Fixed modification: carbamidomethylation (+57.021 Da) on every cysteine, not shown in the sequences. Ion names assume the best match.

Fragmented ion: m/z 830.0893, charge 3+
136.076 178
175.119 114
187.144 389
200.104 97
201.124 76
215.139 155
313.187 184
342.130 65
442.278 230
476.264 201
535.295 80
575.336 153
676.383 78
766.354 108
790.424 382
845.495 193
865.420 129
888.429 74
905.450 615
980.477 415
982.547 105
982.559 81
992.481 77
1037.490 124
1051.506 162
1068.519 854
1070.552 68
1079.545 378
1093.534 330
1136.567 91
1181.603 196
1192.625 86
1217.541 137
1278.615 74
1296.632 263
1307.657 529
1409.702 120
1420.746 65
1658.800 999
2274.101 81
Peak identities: 175.119 y1, 476.264 y4, 575.336 y5, 676.383 y6, 790.424 y7, 905.450 y8, 1068.519 y9, 1181.603 y10, 1296.632 y11, 1409.702 y12, 2274.101 y21, 215.139 b2, 980.477 b10, 1079.545 b11, 1192.625 b12, 1307.657 b13, 1420.746 b14, 888.429 y8-NH3, 1051.506 y9-NH3, 1278.615 y11-H2O, 187.144 a2, 200.104 AQ internal, 201.124 TV internal, 136.076 imm(Y)
Proposed peptide: TITSGPHSAQVLDIYDNTVGMLR
Match confidence: high, 99%
Molecular formula: C107H174N30O36S; Precursor mass error: +1.3 ppm; Matched intensity: 66%; Backbone bonds with an ion: 12 of 22; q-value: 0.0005; Protein match: Protein N-terminal asparagine amidohydrolase isoform X1 (LOC113497368, A0A7E5VWL1); Precursor neutral mass: 2487.246 Da; Residues whose order the peaks leave open: T1-I2, T3-Q10, G20-L22

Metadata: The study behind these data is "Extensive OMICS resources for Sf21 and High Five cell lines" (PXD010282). The study covers Spodoptera frugiperda and Trichoplusia ni. Recorded for this sample: strain: High Five; material: cells; extract: tryptic peptides, high pH reversed-phase prefractionated; method: MaxQuant Andromeda peak list, HCD FTMS. For digestion, trypsin was used. The software merged each recognised isotope cluster into one peak at charge 1.